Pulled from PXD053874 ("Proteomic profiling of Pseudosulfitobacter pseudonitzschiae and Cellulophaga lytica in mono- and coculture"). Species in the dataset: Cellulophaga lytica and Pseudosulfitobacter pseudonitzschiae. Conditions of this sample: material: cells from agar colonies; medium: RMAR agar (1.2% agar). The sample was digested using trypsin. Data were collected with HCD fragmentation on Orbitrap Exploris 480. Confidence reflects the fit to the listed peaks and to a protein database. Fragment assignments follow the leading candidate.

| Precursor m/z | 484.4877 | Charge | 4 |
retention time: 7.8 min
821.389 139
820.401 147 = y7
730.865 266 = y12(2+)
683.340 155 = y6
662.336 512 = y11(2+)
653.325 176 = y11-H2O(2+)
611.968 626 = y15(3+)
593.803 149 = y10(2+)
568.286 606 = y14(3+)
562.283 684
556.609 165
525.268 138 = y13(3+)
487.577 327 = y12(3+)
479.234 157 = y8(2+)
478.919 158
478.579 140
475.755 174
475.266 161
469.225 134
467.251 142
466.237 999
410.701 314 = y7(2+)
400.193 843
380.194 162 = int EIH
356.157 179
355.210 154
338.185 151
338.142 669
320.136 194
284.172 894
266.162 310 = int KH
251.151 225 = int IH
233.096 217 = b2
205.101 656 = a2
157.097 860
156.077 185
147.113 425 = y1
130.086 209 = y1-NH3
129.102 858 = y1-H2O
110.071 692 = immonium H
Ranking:
* TMEIHHTKHHNGYTTK (confidence 0.99)
Modified residues: none
Monoisotopic mass: 1933.9217 Da
Share of listed intensity explained: 51%
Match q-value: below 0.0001
Species: Cellulophaga lytica